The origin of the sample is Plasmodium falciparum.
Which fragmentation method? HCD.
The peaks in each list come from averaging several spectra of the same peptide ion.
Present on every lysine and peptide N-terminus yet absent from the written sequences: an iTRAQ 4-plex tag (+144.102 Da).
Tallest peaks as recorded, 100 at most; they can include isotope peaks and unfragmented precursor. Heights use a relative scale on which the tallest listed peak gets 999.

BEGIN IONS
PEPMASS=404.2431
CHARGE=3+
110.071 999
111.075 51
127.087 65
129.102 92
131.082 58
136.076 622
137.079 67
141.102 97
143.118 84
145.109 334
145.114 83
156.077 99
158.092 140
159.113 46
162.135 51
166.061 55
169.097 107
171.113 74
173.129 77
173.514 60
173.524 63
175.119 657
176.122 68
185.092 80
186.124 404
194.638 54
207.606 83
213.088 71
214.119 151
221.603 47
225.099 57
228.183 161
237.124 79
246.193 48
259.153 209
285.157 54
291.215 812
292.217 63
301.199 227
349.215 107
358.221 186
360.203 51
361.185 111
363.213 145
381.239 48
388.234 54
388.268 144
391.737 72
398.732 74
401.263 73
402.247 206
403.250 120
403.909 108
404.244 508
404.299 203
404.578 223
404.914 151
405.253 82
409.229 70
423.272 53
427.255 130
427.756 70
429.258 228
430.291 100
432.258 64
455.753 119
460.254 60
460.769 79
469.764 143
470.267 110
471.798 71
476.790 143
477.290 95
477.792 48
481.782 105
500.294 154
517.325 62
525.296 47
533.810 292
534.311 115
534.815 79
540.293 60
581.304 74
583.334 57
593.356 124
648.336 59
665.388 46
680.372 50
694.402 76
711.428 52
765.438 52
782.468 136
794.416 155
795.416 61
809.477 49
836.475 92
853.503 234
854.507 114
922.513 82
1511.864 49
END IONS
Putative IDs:
* NVAATYRK - 99%
Elemental formula: C48[13C]6H91N15[15N]2O14 | Calculated monoisotopic mass: 1209.7073 Da | Bond coverage: 5 of 7 | From protein: 14-3-3 protein I (14-3-3I, C0H4V6) | Residues whose order the peaks leave open: T5-R7
Fragment assignments: 136.076 is immonium Y, 137.079 is immonium Y 13C, 145.109 is cleaved tag, 259.153 is b1, 291.215 is y1, 292.217 is y1 13C, 358.221 is b2, 391.737 is y5 2+, 401.263 is a3, 404.244 is p 3+, 404.578 is p 3+ 13C, 404.914 is p 3+ 13C2, 405.253 is p 3+ 13C3, 427.255 is y6 2+, 427.756 is y6 2+ 13C, 429.258 is b3, 430.291 is y2-NH3, 476.790 is y7 2+, 477.290 is y7 2+ 13C, 477.792 is y7 2+ 13C2, 500.294 is b4, 583.334 is b5-H2O, 593.356 is y3-NH3, 694.402 is y4-NH3, 711.428 is y4, 765.438 is y5-NH3, 782.468 is y5, 836.475 is y6-NH3, 853.503 is y6, 854.507 is y6 13C